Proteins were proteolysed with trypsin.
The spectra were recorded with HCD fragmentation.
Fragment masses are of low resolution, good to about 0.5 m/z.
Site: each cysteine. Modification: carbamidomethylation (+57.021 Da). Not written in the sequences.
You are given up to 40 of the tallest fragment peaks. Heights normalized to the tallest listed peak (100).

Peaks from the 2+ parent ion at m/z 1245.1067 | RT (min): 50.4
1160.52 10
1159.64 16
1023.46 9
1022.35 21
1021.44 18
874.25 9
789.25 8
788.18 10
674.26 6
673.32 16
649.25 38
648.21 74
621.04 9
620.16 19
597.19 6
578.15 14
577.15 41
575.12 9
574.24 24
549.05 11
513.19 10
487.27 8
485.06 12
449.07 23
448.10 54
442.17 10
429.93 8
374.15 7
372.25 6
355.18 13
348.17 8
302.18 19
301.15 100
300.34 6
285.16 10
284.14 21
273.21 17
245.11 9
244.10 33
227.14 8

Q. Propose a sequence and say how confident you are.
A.
#1 YHFEAPEFPIVSANVDVSNEPK 99%

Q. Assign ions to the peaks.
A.
227.14  y2-NH3
244.10  y2
273.21  a2
301.15  b2
355.18  y3-H2O
448.10  b3
487.27  y4
574.24  y5
575.12  y5 isotope
577.15  b4
578.15  b4 isotope
620.16  a5
648.21  b5
649.25  b5 isotope
673.32  y6
674.26  y6 isotope
874.25  b7
1021.44  b8
1159.64  y11
1160.52  y11 isotope